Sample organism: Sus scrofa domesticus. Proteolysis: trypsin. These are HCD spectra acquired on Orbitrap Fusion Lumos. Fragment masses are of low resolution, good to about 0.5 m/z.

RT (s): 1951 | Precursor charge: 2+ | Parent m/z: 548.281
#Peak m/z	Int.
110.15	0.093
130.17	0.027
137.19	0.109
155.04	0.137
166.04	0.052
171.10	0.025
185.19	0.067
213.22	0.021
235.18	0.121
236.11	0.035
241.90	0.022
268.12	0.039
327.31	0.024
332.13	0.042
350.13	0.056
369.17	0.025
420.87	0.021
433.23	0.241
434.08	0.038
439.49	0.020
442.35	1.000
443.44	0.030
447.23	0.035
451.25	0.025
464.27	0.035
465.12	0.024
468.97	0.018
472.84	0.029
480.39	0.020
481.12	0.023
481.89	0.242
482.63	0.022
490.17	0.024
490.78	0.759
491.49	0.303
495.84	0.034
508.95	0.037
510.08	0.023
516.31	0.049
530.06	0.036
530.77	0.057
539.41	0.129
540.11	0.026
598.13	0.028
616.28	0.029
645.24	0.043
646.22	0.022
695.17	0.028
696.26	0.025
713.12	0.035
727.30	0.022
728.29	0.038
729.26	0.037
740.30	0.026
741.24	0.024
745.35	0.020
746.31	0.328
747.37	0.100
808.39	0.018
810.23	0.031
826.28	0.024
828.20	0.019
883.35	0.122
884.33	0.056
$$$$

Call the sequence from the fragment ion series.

The precursor is at m/z 548.281, its charge is 2+, and its neutral mass is 1094.547 Da.

y ions read from the C-terminal end; the starting point is water plus a proton (19.018):
y? 155.04: +136.02 = a stretch of undetermined residues
y? 268.12: +113.08 = L/I
y? 369.17: +101.05 = T
y? 516.31: +147.14 = F
y? 645.24: +128.93 = E
y? 746.31: +101.07 = T
y? 883.35: +137.04 = H
Subtracting the last y ion from MH+: 212.20 = perhaps D + P, or L/I + V (order unknown)

b series read N-terminus first; origin at a proton (1.007):
b? 350.13: +349.12 = perhaps W + Y (order unknown)
b? 451.25: +101.12 = T
b? 727.30: +276.05 = perhaps E + F, or E + M(+15.99), or L/I + Y (order unknown)
b? 828.20: +100.90 = T
Delta (MH+ - H2O - last b): 249.34 = a stretch of undetermined residues

Putting the steps together: [gap 212.20]HTEFTL[gap 136.02]. This is not a full sequence. L stands for leucine or isoleucine, which have the same mass.

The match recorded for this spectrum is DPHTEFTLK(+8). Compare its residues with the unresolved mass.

DP weighs 212.080, for the gap of 212.20.
K(+8) weighs 136.109, for the gap of 136.02.
The whole peptide comes to 1094.549 Da, against 1094.547 measured.

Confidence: 0.99
Ion assignments:
y1	155.04
y2	268.12
y3	369.17
y4	516.31
y5	645.24
y6	746.31
y7	883.35
y7^2	442.35
y8^2	490.78
b3	350.13
b4	451.25
b6	727.30
b7	828.20
y6-H2O	728.29
y8-H2O^2	481.89
b3-H2O	332.13
b7-H2O	810.23
y7-H2O^2 or b4-H2O	433.23
parent-H2O^2	539.41
Imm-H	110.15
y5 M+1	646.22
y6 M+1	747.37
y7 M+1	884.33